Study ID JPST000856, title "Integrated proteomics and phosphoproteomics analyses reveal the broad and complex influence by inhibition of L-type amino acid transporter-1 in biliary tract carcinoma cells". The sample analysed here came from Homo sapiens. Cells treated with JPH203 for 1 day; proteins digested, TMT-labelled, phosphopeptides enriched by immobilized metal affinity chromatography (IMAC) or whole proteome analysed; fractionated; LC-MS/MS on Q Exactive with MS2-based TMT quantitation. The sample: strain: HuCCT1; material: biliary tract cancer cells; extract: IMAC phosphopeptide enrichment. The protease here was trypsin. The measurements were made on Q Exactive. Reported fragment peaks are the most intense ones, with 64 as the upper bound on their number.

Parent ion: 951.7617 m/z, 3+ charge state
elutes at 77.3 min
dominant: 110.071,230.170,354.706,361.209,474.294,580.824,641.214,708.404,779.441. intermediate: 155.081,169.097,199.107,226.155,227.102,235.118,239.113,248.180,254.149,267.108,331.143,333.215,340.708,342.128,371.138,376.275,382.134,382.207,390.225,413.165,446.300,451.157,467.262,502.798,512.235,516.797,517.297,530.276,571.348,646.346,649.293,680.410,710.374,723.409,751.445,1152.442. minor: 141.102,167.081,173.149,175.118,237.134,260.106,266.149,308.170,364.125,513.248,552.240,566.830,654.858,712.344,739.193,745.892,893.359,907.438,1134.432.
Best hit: [TMT6plex]-MLPHAPGVQMQAIPEDAVHEDS[Phospho]GD
Match probability: 0.99
Mods: a TMT 6/10/11-plex tag on the N-terminus and phosphorylation on S22; Monoisotopic mass: 2852.2713 Da; Error: -2.8 ppm; Explained intensity: 82%; Cleavages seen: 12 of 23; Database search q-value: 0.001; Source protein: Histone deacetylase 2 (HDAC2, Q92769); Residues: 373-396; Precursor neutral mass: 2852.263 Da; Peptide ends: one end was not made by the enzyme; Order not shown by the fragments: P6-G7, I13-V18, H19-D24
Peaks accounted for: 110.071 Imm-H; 141.102 internal AP-CO; 155.081 internal PG; 169.097 internal AP; 199.107 internal PE-CO; 227.102 internal PE; 230.170 whole tag; 235.118 internal PH; 237.134 internal VH; 239.113 internal HE-CO; 254.149 internal PGV; 260.106 internal QM; 267.108 internal HE; 308.170 internal AVH; 331.143 internal MQA; 333.215 a1; 342.128 internal PED; 354.706 b4++; 361.209 b1; 364.125 internal HED-H2O; 382.134 internal HED; 382.207 internal PGVQ; 390.225 b5++; 413.165 internal PEDA; 446.300 a2; 467.262 b7++; 474.294 b2; 512.235 internal PEDAV; 513.248 internal PGVQM; 516.797 b8++; 517.297 b8++ iso1; 571.348 b3; 580.824 b9++; 641.214 y6-H3PO4; 646.346 b10++; 649.293 internal PEDAVH; 680.410 a4; 708.404 b4; 710.374 b11++; 739.193 y6; 745.892 b12++; 751.445 a5; 779.441 b5; 1152.442 y11-H3PO4